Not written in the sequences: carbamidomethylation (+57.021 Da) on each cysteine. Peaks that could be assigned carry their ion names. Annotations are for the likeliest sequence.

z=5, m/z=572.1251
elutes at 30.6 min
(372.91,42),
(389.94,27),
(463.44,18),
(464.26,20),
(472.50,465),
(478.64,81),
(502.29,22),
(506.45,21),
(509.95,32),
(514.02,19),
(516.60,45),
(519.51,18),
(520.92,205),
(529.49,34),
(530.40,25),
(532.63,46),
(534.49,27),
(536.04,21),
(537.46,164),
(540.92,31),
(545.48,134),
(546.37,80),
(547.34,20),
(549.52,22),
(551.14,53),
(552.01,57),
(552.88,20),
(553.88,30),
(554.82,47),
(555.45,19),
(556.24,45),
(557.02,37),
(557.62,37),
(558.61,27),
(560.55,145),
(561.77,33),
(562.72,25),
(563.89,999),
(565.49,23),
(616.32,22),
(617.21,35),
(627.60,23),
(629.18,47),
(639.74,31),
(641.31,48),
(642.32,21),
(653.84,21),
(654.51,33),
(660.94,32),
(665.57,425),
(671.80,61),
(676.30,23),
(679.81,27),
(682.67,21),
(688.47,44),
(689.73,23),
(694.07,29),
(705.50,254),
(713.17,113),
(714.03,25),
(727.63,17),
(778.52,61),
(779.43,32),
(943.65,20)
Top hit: no reliable match
Precursor neutral mass: 2855.589 Da

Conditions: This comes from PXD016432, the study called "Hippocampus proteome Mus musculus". The sample comes from Mus musculus. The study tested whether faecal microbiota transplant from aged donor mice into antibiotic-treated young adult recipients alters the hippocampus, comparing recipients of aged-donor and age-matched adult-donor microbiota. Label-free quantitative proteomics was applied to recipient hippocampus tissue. Cleaved with trypsin. Peptides were fragmented with CID and the spectra were recorded on Orbitrap Fusion ETD. Fragment m/z values are accurate only to about 0.5.